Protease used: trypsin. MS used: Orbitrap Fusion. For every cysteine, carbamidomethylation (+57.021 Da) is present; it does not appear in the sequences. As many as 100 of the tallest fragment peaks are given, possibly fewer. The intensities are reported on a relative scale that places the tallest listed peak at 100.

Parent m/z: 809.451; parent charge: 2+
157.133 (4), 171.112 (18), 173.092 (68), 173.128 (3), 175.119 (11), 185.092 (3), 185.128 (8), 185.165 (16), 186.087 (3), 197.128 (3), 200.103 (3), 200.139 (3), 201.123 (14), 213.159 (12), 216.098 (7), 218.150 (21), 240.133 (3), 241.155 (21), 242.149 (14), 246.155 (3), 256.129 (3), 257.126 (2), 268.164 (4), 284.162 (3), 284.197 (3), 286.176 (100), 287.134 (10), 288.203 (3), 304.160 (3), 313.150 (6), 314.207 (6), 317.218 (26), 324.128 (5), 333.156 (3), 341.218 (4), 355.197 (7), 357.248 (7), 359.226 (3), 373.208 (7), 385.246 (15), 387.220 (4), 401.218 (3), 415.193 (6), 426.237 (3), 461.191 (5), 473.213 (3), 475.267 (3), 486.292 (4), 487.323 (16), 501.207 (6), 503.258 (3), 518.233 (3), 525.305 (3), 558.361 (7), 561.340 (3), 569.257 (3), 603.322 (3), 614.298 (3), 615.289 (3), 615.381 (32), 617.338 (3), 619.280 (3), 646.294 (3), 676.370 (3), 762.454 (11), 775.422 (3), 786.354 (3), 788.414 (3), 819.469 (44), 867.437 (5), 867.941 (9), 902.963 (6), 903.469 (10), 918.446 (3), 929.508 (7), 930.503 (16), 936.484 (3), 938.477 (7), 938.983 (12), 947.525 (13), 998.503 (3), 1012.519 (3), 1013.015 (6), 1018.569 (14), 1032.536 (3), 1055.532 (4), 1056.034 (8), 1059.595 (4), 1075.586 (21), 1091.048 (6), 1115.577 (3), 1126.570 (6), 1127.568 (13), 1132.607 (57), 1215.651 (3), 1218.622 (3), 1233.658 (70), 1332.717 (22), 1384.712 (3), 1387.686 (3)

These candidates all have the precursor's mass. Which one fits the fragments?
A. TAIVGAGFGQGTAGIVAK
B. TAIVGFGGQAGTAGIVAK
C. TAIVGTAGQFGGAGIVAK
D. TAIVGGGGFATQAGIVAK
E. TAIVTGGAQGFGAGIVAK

E - TAIVTGGAQGFGAGIVAK. Series b and y, matched ions: 10 for A, 10 for B, 14 for C, 10 for D and 18 for E.

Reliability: 0.99
Fragment assignments: int AI-CO = 157.133 | int GI = 171.112 | b2 = 173.092 | int AI = 185.128 | int IV-CO = 185.165 | int QG = 186.087 | int AQ = 200.103 | y2-H2O = 200.139 | y2-NH3 = 201.123 | int IV = 213.159 | int TGG = 216.098 | y2 = 218.150 | int AGI = 242.149 | int GAQ = 257.126 | b3-H2O = 268.164 | int AIV = 284.197 | b3 = 286.176 | int TGGA = 287.134 | int IVT = 314.207 | y3 = 317.218 | int QGF = 333.156 | int AGIV = 341.218 | a4 = 357.248 | b4 = 385.246 | b5 = 486.292 | y5 = 487.323 | b6-H2O = 525.305 | y6 = 558.361 | y7 = 615.381 | y14^2 = 617.338 | y8 = 762.454 | y9 = 819.469 | y10-NH3 = 930.503 | y10 = 947.525 | y11 = 1018.569 | y12 = 1075.586 | y13-NH3 = 1115.577 | y13 = 1132.607 | y14-H2O = 1215.651 | y14 = 1233.658 | y15 = 1332.717